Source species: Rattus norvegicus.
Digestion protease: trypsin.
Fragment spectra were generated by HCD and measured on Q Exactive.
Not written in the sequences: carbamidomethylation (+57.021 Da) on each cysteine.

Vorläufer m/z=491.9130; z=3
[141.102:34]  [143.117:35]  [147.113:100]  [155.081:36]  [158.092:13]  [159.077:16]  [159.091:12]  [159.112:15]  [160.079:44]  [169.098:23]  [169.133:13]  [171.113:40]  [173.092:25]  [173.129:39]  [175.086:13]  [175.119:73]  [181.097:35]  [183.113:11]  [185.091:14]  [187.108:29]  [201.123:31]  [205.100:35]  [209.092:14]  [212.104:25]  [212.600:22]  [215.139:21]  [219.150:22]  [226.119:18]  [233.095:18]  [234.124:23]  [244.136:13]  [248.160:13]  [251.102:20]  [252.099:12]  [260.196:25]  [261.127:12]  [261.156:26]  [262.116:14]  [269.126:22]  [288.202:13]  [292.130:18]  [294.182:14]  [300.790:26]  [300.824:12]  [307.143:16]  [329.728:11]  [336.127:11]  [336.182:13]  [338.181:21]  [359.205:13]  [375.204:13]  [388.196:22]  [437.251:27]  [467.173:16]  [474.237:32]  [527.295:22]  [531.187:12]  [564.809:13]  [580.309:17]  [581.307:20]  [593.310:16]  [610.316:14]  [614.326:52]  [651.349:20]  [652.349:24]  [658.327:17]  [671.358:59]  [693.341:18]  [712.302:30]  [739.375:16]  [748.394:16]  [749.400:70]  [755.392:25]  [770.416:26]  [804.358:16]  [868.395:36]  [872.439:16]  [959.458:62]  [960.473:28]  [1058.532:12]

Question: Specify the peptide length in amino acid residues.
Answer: It contains 13 residues.

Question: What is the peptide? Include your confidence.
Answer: {"GPNFVSSNPHVYR": 0.99}

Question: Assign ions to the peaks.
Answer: 155.08 = b2, 158.09 = y1-NH3, 175.12 = y1, 252.10 = b3-NH3, 269.13 = b3, 336.18 = y5++, 338.18 = y2, 437.25 = y3, 671.36 = y5, 872.44 = y7, 959.46 = y8, 1058.53 = y9

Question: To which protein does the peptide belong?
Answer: Bile acid-CoA:amino acid N-acyltransferase (Baat, Q63276), residues 259 to 271.